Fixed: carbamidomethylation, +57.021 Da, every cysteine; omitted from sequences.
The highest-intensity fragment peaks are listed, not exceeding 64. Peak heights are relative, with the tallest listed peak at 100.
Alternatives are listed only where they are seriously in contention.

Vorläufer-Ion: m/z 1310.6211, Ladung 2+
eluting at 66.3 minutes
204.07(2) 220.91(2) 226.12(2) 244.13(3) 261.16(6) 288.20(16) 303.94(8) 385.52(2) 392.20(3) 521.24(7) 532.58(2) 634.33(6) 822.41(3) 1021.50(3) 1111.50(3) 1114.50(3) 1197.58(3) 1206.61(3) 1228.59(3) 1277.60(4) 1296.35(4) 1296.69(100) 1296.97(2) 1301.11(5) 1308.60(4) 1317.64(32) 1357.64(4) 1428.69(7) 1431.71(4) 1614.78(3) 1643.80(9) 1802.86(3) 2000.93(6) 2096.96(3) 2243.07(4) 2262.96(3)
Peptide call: ELEEISERLEEAGGATSAQVEMNK (strong)
PTMs: none
Chemical formula: C107H178N30O44S
Error: -2.2 ppm
Intensity explained: 14%
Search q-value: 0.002
Protein match: Myosin-8 (Myh8, P13542)
Organism: Mus musculus
Residues whose order the peaks leave open: E1-E10, G13-Q19, N23-K24
Peaks accounted for: [(244.13, "y2-NH3"), (261.16, "y2"), (392.20, "y3"), (521.24, "y4"), (1228.59, "b10"), (1357.64, "b11"), (1428.69, "b12"), (2000.93, "b19")]

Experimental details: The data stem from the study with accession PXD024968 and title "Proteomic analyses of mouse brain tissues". This sample is of Mus musculus origin. Enzymatic digestion was performed using trypsin. Spectra were acquired by HCD fragmentation; the instrument was Q Exactive HF.